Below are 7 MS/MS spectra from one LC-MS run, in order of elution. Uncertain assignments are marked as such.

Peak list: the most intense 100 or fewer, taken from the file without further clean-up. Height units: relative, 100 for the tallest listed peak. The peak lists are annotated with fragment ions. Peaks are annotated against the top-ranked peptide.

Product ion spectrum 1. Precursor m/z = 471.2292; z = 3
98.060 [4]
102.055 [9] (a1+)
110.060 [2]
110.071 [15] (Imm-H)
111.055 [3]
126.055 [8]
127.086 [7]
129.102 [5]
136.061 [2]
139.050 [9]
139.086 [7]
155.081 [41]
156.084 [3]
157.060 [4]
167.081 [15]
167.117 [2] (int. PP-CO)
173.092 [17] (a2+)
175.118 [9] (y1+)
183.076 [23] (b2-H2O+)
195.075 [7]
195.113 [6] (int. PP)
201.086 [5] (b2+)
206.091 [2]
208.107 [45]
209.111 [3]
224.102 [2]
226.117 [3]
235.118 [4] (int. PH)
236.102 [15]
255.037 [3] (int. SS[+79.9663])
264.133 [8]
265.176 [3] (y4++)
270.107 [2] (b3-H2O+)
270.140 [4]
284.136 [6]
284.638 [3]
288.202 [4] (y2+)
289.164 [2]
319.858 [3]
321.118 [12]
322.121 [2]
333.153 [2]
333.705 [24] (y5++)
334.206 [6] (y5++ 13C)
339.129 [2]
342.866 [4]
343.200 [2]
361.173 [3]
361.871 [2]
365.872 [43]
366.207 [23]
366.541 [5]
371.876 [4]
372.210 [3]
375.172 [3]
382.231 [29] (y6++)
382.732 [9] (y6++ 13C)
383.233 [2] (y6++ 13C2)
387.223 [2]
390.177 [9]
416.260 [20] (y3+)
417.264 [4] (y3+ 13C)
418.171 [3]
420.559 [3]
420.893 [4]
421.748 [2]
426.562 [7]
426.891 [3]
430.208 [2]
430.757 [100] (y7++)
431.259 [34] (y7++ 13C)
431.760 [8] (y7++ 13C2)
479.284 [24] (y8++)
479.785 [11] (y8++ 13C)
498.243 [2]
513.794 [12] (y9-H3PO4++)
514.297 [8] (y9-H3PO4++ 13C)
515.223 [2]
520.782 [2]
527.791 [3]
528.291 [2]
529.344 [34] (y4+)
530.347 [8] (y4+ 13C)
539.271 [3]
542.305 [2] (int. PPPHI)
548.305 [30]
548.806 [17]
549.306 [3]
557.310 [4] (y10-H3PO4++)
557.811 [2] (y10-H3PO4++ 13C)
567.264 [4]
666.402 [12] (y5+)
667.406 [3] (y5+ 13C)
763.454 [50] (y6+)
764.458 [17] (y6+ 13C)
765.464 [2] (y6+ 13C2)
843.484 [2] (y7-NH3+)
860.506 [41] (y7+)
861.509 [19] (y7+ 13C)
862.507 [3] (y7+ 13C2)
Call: EASS[+79.9663]PPPHIQLR (probable)
Modified residues: phosphorylation on S4
Chemical formula: C58H95N18O21P
Bonds covered: 9 of 11
Order not fixed by the main ion series: E1-A2, S3-S4

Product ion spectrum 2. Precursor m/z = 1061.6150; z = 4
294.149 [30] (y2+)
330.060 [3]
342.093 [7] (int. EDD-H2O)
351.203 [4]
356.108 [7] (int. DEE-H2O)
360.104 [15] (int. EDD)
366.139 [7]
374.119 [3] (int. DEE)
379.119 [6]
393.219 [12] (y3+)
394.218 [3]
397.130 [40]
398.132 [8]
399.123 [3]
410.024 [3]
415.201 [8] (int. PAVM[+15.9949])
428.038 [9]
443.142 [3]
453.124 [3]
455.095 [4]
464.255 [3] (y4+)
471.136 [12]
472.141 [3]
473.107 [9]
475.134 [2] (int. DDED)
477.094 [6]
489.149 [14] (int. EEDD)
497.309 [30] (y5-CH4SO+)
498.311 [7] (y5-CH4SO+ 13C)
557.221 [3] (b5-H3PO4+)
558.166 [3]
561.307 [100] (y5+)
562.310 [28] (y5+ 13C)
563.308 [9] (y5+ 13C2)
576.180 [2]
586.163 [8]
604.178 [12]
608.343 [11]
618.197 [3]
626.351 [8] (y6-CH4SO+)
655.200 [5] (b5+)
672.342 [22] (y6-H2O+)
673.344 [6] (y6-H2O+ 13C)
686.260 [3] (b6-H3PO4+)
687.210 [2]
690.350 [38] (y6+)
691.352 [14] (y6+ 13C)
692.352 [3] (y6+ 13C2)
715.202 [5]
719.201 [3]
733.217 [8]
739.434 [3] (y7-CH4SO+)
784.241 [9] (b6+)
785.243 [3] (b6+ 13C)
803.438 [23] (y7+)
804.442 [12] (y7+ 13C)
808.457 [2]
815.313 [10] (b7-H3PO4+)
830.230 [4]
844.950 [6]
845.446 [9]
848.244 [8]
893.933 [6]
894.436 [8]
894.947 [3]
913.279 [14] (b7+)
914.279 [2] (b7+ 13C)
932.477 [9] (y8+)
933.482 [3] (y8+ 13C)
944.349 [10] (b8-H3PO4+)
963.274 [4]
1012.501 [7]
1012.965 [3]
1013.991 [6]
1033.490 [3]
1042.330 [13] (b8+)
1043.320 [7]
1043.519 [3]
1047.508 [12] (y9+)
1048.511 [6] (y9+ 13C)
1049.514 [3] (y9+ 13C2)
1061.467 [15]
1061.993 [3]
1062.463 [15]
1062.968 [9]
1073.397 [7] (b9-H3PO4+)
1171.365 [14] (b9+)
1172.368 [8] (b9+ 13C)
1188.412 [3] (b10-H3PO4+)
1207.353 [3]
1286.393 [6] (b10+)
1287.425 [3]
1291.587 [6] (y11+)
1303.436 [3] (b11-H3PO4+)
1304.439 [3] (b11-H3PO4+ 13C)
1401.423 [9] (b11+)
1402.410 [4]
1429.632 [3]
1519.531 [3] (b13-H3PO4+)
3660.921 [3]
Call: KEDS[+79.9663]DEEEEDDSEEDDEDDEDEDEDEDEIEPAVM[+15.9949]K (confident)
Modified residues: phosphorylation on S4 and oxidation on M34
Chemical formula: C160H236N37O94PS
Bonds covered: 16 of 34
Order not fixed by the main ion series: K1-D5, S12-E24, D25-E26, M34-K35

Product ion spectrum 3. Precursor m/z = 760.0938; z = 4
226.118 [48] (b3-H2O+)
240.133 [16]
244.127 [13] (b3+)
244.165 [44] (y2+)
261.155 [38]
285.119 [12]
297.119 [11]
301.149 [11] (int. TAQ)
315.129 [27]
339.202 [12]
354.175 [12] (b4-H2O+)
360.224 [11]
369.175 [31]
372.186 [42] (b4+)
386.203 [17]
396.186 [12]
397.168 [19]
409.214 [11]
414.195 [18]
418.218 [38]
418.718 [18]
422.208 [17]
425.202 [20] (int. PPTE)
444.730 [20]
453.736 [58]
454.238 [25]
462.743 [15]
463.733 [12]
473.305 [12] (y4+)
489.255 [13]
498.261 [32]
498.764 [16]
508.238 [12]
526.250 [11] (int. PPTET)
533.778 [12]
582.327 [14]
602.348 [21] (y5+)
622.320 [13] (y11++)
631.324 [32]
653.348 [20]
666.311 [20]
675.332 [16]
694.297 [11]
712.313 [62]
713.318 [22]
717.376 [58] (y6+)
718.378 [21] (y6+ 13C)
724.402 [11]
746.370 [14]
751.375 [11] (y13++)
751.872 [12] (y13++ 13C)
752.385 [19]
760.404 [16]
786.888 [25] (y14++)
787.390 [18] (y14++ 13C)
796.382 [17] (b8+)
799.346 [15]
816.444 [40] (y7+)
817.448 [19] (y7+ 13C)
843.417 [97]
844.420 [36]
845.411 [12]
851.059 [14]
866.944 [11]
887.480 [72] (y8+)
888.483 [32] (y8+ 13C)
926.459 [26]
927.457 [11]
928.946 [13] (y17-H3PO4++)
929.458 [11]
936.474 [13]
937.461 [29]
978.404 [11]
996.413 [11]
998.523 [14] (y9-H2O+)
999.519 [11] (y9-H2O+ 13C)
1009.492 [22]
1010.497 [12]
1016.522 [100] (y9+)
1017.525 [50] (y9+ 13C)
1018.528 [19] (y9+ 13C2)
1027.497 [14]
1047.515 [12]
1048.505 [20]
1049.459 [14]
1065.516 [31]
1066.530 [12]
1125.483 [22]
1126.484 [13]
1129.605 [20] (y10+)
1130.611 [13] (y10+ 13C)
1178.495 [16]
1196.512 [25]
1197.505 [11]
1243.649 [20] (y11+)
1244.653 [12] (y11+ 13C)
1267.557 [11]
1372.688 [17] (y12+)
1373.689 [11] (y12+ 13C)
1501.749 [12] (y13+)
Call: ATAQPPTETGESS[+79.9663]QAEENIEAVDETKPK (possible) or ATAQPPTETGES[+79.9663]SQAEENIEAVDETKPK (possible)
Positional isomers that this scan does not fully resolve.

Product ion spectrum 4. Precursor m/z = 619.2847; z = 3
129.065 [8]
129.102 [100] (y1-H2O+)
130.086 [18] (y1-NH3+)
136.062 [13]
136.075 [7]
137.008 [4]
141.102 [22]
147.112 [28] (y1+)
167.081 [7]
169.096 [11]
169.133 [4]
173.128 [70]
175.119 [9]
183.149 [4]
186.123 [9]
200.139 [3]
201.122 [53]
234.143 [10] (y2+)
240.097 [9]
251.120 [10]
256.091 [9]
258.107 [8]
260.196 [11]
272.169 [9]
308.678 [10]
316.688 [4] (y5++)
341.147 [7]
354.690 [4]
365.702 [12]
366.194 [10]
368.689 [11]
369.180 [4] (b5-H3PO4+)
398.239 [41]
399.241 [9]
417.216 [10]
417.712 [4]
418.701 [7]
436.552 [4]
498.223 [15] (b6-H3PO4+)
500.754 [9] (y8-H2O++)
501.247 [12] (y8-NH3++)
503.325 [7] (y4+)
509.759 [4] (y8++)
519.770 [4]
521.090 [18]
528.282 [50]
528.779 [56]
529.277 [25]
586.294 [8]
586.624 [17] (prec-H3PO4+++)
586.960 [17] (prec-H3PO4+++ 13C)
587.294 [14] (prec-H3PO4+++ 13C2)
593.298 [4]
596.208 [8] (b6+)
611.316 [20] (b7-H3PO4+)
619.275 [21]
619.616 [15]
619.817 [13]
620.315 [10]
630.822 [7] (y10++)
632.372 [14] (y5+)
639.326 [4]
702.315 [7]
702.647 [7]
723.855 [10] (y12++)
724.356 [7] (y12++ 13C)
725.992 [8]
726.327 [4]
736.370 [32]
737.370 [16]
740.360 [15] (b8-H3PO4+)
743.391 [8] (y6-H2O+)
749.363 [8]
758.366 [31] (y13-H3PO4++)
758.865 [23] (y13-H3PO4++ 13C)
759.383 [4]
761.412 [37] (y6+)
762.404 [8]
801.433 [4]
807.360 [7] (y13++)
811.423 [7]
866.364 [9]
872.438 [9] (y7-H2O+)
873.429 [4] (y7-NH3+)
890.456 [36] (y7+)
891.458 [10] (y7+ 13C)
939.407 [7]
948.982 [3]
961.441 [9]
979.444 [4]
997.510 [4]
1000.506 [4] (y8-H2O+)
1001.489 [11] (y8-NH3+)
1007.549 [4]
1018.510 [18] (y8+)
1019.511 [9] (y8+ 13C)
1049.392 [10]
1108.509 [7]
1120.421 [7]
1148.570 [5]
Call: GGKS[+79.9663]GELEQEEERLSK (confident)
Modified residues: phosphorylation on S4
Chemical formula: C72H123N22O33P
Bonds covered: 10 of 15
Order not fixed by the main ion series: G1-K3, G5-E6, L7-E8, R13-L14

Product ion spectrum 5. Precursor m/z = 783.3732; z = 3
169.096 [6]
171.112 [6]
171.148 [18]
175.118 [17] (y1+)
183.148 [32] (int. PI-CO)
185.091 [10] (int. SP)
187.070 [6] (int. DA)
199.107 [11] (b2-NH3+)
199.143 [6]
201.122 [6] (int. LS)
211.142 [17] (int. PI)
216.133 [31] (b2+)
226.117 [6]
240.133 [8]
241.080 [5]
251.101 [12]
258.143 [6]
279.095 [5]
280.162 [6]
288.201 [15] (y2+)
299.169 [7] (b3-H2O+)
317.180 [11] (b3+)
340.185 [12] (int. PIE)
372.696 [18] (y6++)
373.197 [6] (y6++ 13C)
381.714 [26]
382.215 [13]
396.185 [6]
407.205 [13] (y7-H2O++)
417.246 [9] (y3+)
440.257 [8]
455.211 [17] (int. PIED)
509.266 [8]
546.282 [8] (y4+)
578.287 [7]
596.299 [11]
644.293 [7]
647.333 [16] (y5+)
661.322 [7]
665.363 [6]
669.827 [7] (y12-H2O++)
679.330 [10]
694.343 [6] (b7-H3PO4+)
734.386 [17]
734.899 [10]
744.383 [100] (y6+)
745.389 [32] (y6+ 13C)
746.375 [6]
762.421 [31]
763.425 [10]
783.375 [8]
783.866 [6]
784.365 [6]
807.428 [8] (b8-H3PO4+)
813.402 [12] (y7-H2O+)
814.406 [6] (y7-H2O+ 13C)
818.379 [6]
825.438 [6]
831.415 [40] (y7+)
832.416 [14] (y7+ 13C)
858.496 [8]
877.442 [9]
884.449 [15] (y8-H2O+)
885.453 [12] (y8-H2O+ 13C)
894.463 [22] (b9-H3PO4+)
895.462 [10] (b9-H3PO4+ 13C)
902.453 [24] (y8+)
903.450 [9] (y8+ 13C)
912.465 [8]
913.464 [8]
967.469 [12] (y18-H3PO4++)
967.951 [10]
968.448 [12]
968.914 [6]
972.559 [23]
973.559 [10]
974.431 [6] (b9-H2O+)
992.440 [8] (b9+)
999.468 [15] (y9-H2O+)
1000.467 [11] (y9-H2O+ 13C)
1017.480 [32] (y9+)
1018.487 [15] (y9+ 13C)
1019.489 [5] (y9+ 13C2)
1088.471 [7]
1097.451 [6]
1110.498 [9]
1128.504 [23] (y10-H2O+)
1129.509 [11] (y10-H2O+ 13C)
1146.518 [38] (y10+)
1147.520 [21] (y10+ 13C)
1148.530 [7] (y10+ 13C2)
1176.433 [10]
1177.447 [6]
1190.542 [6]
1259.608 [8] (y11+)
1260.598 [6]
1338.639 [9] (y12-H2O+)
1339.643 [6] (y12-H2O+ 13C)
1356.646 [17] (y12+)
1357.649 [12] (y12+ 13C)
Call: SKTPPS[+79.9663]NLSPIEDASPTEELR (likely) or SKTPPSNLS[+79.9663]PIEDASPTEELR (unlikely)
Positional isomers that this scan does not fully resolve.

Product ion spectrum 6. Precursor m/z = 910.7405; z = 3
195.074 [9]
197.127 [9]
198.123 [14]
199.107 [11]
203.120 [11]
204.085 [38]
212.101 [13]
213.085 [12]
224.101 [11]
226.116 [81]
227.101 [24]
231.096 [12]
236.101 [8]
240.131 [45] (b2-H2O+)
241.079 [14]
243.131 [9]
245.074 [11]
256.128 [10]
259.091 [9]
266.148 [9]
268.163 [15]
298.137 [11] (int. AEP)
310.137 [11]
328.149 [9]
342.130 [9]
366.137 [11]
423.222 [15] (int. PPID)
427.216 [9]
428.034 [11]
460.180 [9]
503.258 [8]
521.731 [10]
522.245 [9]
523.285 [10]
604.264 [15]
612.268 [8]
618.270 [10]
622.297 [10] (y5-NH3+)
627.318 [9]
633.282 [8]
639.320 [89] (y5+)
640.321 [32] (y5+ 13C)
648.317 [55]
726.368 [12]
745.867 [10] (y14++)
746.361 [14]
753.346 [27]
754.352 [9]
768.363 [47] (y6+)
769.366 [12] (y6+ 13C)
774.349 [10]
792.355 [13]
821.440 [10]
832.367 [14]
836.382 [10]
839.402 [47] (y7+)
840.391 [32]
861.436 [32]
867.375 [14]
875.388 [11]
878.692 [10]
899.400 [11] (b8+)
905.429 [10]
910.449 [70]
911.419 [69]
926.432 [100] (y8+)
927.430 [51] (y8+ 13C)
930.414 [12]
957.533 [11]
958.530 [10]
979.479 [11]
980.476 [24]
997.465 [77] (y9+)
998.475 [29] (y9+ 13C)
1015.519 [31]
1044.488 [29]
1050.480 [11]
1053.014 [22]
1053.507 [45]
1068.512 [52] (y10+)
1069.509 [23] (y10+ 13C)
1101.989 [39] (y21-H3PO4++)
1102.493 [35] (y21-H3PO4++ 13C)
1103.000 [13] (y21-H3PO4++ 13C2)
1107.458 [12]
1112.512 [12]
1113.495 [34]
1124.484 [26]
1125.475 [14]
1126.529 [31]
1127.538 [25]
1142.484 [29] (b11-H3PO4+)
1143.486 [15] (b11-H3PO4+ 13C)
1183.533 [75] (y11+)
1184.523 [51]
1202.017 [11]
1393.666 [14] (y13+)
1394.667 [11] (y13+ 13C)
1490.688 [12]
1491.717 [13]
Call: EKTAAC[+57.0215]HTSSS[+79.9663]PPIDAASAEPYGFR (possible) or EKTAAC[+57.0215]HTS[+79.9663]SSPPIDAASAEPYGFR (unlikely) or EKTAAC[+57.0215]HTSS[+79.9663]SPPIDAASAEPYGFR (unlikely)
Positional isomers that this scan does not fully resolve.

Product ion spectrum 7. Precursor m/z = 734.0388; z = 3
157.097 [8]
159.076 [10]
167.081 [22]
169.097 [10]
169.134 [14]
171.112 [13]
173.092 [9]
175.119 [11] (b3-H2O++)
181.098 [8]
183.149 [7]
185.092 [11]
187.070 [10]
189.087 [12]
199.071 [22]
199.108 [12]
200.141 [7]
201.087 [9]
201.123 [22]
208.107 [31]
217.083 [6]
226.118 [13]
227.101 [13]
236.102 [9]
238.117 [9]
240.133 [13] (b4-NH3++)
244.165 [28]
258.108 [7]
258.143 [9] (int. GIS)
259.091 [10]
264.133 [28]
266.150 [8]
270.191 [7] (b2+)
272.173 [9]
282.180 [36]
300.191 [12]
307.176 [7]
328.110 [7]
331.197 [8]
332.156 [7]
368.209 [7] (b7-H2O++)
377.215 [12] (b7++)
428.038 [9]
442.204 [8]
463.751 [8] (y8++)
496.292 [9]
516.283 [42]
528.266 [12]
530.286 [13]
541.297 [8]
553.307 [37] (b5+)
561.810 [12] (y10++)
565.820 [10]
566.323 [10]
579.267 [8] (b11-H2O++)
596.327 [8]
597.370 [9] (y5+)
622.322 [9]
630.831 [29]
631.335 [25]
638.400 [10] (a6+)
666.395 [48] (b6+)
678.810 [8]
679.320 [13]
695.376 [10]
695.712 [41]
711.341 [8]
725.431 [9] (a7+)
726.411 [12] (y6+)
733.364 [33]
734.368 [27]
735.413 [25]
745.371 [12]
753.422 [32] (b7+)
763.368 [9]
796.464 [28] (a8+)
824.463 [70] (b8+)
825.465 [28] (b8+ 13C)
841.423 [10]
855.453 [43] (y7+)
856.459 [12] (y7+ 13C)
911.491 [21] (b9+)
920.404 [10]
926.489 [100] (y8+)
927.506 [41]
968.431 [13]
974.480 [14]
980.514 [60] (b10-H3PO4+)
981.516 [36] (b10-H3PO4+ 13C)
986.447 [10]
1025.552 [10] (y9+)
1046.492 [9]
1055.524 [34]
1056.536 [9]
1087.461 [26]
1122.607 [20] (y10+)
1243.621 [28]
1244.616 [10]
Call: RLPEGISASS[+79.9663]PVAEEHSLIK (confident)
Modified residues: phosphorylation on S10
Chemical formula: C92H155N26O34P
Bonds covered: 12 of 19
Order not fixed by the main ion series: R1-L2, P3-G5, H16-K20

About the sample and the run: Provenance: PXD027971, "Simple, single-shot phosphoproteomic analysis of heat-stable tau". Species listed for the study: Macaca mulatta and Rattus norvegicus. The sample: material: dorsolateral prefrontal cortex; time: 15.5 years of age; age group: young; extract: heat-stable fraction, TiO2 phosphopeptide enrichment. Digestion of the proteins employed trypsin. Instrument | Q Exactive.